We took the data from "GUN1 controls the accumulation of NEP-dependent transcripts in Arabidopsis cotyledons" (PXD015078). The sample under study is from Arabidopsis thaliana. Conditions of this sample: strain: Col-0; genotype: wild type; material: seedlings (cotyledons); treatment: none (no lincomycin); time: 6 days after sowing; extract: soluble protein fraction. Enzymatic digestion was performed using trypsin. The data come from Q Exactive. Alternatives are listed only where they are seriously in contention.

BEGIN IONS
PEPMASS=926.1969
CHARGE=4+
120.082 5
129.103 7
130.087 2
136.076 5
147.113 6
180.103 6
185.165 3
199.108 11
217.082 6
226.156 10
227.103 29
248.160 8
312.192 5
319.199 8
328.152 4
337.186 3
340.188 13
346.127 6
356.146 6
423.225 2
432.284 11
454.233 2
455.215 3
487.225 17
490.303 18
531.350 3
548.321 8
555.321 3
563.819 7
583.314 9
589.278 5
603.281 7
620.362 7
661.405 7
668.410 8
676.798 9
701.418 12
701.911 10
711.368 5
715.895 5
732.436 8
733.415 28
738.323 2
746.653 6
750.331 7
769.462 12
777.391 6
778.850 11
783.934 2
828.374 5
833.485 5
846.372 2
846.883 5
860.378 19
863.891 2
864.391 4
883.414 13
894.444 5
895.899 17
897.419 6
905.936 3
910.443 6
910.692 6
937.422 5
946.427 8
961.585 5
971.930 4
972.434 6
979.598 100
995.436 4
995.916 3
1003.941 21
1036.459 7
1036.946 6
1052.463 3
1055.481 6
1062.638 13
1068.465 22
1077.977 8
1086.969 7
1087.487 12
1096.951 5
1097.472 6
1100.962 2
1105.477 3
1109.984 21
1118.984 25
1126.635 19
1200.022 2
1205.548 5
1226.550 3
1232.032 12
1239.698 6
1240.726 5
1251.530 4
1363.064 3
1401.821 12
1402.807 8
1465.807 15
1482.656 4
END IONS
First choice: no peptide assigned
Precursor neutral mass: 3700.758 Da